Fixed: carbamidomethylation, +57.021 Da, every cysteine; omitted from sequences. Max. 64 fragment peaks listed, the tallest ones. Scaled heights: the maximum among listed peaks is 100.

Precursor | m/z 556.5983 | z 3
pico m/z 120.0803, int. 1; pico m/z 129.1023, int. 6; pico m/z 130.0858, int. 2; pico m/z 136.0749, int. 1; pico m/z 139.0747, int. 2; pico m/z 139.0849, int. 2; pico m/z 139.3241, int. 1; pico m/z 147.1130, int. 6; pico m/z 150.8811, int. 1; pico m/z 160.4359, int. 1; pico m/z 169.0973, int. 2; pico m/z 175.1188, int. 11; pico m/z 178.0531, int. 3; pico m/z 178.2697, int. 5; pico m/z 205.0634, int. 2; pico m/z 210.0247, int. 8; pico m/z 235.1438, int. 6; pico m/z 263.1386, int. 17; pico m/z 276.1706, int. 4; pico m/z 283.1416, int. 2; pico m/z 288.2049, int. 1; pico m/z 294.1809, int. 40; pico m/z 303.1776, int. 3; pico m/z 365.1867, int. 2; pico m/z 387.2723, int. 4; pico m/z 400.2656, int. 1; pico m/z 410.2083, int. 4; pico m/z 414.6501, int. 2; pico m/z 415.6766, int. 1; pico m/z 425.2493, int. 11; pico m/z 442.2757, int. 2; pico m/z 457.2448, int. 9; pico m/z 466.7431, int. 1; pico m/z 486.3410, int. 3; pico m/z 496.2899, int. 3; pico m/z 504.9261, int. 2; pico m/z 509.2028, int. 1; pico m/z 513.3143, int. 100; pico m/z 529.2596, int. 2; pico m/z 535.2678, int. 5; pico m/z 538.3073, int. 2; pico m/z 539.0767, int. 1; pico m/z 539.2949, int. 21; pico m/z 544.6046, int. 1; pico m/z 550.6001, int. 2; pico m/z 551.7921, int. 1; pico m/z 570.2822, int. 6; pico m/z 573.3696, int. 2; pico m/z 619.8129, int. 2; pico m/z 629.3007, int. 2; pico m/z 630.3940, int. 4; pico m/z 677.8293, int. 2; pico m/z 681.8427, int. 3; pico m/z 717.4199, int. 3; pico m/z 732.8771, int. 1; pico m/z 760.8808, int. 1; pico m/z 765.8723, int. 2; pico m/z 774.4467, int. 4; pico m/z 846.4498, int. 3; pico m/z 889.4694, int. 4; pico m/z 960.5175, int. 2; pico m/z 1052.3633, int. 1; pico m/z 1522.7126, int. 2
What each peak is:
175.1188,y_1+
288.2049,y_2+
387.2723,y_3+
486.3410,y_4+
573.3696,y_5+
630.3940,y_6+
717.4199,y_7+
774.4467,y_8+
889.4694,y_9+
960.5175,y_10+
681.8427,y_13++
760.8808,y_15++
205.0634,b_2+
535.2678,parent-CH4SO+++
550.6001,parent-H2O+++
Ranking:
  M[Oxidation]GTCNKADGSGSVVLR (prob. 0.90)
Modified residues: oxidation on M1; Calculated mass: 1666.7767 Da; Precursor mass error: -2.2 ppm; Intensity explained: 14%; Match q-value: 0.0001; Source protein: Prolow-density lipoprotein receptor-related protein 1 (Lrp1, Q91ZX7); Residues: 1810-1825; Organism: Mus musculus

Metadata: The sample is from Mus musculus. Experimental condition: material: liver; time: adult; extract: 80S ribosome (monosome) proteins. Proteolysis was carried out with trypsin. Instrument used: Orbitrap Fusion Lumos. Fragmentation used: HCD.